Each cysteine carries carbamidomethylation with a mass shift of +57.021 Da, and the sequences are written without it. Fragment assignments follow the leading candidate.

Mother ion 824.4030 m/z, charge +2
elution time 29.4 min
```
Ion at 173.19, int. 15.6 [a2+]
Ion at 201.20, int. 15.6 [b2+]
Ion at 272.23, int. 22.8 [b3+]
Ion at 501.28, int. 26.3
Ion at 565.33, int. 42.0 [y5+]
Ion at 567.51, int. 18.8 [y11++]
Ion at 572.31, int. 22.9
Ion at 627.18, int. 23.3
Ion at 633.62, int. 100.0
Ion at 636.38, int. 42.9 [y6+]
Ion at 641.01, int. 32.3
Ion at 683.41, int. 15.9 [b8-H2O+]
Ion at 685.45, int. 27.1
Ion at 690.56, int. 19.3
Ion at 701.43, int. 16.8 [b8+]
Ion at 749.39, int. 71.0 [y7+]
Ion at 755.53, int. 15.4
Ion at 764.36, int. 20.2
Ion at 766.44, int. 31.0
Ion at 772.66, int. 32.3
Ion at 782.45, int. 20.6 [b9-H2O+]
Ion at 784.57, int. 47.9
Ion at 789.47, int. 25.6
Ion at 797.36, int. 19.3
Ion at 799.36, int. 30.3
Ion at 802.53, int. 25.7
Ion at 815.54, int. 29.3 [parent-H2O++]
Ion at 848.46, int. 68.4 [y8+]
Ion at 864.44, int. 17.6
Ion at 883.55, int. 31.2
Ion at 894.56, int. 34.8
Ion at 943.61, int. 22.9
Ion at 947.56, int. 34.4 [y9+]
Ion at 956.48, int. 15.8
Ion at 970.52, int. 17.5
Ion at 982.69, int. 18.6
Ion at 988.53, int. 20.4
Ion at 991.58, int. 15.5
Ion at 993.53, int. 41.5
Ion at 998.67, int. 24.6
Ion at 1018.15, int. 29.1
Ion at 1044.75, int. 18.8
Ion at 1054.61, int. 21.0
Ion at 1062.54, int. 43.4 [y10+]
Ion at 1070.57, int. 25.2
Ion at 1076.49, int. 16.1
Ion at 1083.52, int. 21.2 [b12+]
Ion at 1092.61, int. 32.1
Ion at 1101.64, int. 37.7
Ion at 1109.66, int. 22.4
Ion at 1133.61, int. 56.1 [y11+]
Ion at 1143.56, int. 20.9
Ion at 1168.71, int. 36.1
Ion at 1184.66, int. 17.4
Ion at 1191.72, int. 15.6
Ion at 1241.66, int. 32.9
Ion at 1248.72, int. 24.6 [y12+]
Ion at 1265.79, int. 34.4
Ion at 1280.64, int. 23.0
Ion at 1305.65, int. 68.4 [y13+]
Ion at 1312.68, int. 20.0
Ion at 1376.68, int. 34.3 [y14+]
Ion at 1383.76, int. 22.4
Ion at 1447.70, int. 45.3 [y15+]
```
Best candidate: TVAAGDADVVLAGGM(+15.99)ER
Estimated confidence: 0.99
Modifications: oxidation on M15
Chemical formula: C67H114N20O26S
Bonds covered: 11 of 16

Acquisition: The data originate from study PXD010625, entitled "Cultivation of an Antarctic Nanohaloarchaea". Conditions of this sample: run type: fraction series; organism: Candidatus Nanohaloarchaeum antarcticus with Halorubrum lacusprofundi (enrichment co-culture); material: cells (whole cell protein extract); extract: SDS-PAGE gel slice, in-gel trypsin digest; fraction: gel slice below 52 kDa. Proteins were cut into peptides with trypsin. What were the spectra measured on? Orbitrap Fusion Lumos. Low-resolution MS/MS; allow 0.5 m/z on fragment masses.